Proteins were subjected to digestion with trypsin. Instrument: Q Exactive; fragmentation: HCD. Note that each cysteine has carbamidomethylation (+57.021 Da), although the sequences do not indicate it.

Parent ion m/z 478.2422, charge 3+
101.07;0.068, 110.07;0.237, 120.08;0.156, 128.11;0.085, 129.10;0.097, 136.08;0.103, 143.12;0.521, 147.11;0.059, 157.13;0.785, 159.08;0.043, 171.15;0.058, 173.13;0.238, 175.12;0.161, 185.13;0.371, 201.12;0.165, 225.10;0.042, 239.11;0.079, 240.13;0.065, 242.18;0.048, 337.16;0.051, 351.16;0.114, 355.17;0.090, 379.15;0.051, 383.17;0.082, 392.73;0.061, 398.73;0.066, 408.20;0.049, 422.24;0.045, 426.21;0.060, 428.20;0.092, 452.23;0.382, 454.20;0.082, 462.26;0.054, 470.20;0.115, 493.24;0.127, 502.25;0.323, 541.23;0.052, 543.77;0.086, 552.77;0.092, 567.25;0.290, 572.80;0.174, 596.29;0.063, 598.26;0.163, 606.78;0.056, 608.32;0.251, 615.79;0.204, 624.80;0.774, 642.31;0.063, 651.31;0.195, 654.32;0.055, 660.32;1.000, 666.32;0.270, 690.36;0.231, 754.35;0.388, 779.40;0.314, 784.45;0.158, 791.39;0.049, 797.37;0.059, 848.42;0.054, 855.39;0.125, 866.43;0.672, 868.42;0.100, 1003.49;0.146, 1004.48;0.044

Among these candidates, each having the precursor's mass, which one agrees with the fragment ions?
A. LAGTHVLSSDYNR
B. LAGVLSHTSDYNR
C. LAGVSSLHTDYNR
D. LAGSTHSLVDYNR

D = LAGSTHSLVDYNR.

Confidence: secure
Identified fragments: {"imm. H": 110.07, "imm. Y": 136.08, "a2": 157.13, "int SL-CO": 173.13, "y1": 175.12, "b2": 185.13, "int SL": 201.12, "int HS": 225.10, "int TH": 239.11, "int GSTH": 383.17, "y3": 452.23, "y8-H2O++": 493.24, "y8++": 502.25, "y9-H2O++": 543.77, "y9++": 552.77, "y4": 567.25, "y10++": 596.29, "y11-H2O++": 615.79, "y11++": 624.80, "y12-H2O++": 651.31, "b7": 654.32, "y12++": 660.32, "y5": 666.32, "y6": 779.40, "y7-H2O": 848.42, "y7": 866.43, "y8": 1003.49}